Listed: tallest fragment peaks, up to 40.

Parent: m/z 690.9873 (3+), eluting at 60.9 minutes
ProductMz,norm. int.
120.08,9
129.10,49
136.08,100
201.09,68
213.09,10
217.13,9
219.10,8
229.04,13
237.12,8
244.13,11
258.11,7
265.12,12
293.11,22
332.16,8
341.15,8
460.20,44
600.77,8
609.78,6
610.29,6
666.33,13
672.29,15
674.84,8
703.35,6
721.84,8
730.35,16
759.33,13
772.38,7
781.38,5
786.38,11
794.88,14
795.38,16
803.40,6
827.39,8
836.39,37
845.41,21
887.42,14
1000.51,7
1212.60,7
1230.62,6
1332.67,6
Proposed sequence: KDTDPDSKPFSLQETYEA
Certainty: very strong
Modifications: none | Elemental formula: C90H135N21O35 | Calculated mass: 2069.9429 Da | Mass error: -1.4 ppm | Cleavages seen: 11 of 17 | Neutral mass: 2069.940 Da
Explained peaks:
120.08,Imm-F
136.08,Imm-Y
201.09,y2-H2O
213.09,internal DP
219.10,y2
237.12,internal TY-CO
244.13,b2
258.11,internal QE
265.12,internal TY
293.11,internal YE
332.16,internal PFS
460.20,b4
600.77,b11-H2O^2
609.78,b11^2
666.33,b12^2
672.29,b6
721.84,b13-NH3^2
730.35,b13^2
759.33,b7
786.38,b14-NH3^2
794.88,b14^2
795.38,b14^2 iso1
836.39,b15-H2O^2
845.41,b15^2
887.42,b8

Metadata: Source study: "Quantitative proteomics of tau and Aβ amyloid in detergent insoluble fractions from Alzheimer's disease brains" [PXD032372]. The sample was sourced from Homo sapiens. The sample: material: frontal cortex; clinical group: Alzheimer's disease. Enzymatic digestion was performed using Lys-N. Fragmentation by HCD; spectra measured on Orbitrap Eclipse.